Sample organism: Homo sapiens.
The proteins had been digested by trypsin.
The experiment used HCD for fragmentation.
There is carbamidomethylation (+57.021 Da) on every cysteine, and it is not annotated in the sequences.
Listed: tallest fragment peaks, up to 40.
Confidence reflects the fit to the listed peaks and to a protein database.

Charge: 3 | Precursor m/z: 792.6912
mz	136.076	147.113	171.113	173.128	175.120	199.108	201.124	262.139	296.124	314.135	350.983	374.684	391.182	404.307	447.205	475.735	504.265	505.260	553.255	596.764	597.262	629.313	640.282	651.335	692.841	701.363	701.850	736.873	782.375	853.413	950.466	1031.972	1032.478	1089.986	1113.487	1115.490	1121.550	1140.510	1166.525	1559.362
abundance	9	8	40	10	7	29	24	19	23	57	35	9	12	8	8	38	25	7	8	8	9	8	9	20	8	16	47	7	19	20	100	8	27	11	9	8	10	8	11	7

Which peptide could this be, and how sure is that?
{"PTDPLSHSSNSSSEPAMFIEDK": 0.99}

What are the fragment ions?
147.113 is y1, 171.113 is a2, 173.128 is LS-CO internal, 199.108 is b2, 201.124 is LS internal, 262.139 is y2, 296.124 is b3-H2O, 314.135 is b3, 374.684 is b7++, 391.182 is y3, 447.205 is PAMF internal, 475.735 is y8++, 504.265 is y4, 553.255 is b11-H2O++, 596.764 is b12-H2O++, 597.262 is b12-NH3++, 640.282 is b13-H2O++, 651.335 is y5, 782.375 is y6, 853.413 is y7, 950.466 is y8, 1031.972 is y19++, 1115.490 is b21++